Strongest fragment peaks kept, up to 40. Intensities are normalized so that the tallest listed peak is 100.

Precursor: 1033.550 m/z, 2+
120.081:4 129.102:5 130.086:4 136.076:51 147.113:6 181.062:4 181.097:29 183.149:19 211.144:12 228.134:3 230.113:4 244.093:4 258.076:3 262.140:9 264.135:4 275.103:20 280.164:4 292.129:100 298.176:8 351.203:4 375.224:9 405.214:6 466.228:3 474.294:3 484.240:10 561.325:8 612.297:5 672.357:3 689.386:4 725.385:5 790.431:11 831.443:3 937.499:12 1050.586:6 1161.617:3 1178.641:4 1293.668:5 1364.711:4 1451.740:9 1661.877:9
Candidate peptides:
* YQIPLSADQLFTQSVLDK (prob. 0.99)
PTMs: none | Share of listed intensity explained: 88% | Bonds covered: 15 of 17 | Order not shown by the fragments: Y1-Q2, P4-L5
Fragment assignments:
y1 147.113
y2 262.140
y3 375.224
y4 474.294
y5 561.325
y6 689.386
y7 790.431
y8 937.499
y9 1050.586
y10 1178.641
y11 1293.668
y12 1364.711
y13 1451.740
y15 1661.877
y15(2+) 831.443
b2 292.129
b3 405.214
y1-H2O 129.102
y1-NH3 130.086
y6-NH3 672.357
y10-NH3 1161.617
b2-NH3 275.103
a2 264.135
internal IP-CO 183.149
internal IP 211.144
internal TQ 230.113
internal DQ 244.093
internal PLS-H2O 280.164
internal PLS 298.176
internal PLSAD 484.240
internal PLSADQ 612.297
imm. F 120.081
imm. Y 136.076

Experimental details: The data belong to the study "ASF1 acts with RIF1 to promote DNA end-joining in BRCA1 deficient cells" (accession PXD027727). Sample species: Homo sapiens. Conditions of this sample: strain: HEK293T; material: cells; genotype: overexpression of SFB-tagged ASF1B; treatment: bait: SFB-ASF1B; extract: tandem affinity purification. Peptides were produced with trypsin as the protease. MS/MS on Q Exactive HF, fragmentation by HCD.